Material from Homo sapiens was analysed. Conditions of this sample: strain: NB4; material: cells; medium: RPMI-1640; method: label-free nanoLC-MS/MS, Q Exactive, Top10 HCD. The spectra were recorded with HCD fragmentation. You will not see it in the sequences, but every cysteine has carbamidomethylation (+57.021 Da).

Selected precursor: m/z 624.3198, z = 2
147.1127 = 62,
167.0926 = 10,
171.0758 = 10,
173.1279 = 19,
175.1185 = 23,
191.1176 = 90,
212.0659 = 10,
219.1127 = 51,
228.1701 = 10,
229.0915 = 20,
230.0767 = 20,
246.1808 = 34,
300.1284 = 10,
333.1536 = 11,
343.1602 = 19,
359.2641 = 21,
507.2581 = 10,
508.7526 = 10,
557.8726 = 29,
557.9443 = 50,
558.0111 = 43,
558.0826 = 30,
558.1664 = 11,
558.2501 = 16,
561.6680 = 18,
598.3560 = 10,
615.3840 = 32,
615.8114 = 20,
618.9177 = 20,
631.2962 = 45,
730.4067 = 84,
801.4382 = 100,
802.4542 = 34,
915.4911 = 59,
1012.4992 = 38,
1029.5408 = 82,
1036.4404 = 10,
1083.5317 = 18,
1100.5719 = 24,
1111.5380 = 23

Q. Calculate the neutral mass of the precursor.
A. 1246.625 Da. Working: subtract the proton mass 1.00728 from the m/z, then multiply by 2.

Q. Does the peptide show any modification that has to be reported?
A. None to report.

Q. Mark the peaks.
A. 147.1127: y1, 246.1808: y2, 359.2641: y3, 615.3840: y5, 730.4067: y6, 801.4382: y7, 915.4911: y8, 1029.5408: y9, 1100.5719: y10, 219.1127: b2, 333.1536: b3, 228.1701: y2-18, 598.3560: y5-17, 1012.4992: y9-17, 1083.5317: b10-18, 191.1176: a2, 615.8114: precursor-17(2+), 229.0915: internal NN, 300.1284: internal ANN

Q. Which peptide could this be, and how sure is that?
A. FANNADQQLVK
Conf.: 0.99

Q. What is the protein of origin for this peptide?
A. PCI domain-containing protein 2 (PCID2, Q5JVF3), residues 118 to 128.

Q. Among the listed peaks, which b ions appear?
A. b2 and b3.

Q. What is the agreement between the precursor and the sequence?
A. Calculation gives m/z 624.3226, hence an error of -4.4 ppm.